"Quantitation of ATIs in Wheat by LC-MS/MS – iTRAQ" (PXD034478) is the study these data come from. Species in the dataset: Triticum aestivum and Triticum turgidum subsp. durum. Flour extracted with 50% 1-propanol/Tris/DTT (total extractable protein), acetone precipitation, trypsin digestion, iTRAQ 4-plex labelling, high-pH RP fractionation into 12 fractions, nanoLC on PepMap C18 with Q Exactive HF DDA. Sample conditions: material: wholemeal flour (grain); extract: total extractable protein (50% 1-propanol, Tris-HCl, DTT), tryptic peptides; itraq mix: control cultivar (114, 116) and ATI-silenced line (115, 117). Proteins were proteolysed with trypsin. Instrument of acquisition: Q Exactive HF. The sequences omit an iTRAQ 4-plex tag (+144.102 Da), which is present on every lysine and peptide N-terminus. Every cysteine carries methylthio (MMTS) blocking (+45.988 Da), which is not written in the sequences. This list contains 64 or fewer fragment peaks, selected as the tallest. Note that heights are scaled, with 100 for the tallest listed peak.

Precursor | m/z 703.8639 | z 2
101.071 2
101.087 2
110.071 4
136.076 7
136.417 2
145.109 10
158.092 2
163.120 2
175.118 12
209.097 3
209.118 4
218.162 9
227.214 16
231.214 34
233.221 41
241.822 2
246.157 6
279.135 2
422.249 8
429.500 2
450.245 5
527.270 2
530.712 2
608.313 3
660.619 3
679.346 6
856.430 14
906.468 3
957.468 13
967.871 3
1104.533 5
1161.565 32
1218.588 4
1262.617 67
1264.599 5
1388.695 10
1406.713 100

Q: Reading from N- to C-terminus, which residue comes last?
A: Arginine, symbol R.

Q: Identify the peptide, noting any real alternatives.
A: TGFTGAINYYR
Estimated confidence: 99%
Close rivals: none found

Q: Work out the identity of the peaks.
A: 136.076 Y immonium, 145.109 whole tag, 158.092 y1-NH3, 175.118 y1, 218.162 a1, 246.157 b1, 422.249 a3, 450.245 b3, 608.313 b5, 679.346 b6, 856.430 y7, 906.468 b8, 957.468 y8, 1104.533 y9, 1161.565 y10, 1406.713 prec

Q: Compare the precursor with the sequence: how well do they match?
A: The calculated m/z comes out at 703.8629, for an error of +1.5 ppm.

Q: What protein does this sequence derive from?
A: soluble epoxide hydrolase (TRITD_3Av1G286840, A0A9R0VTI4, Triticum turgidum), residues 232 to 242 (not unique: other genes encoding it, 13).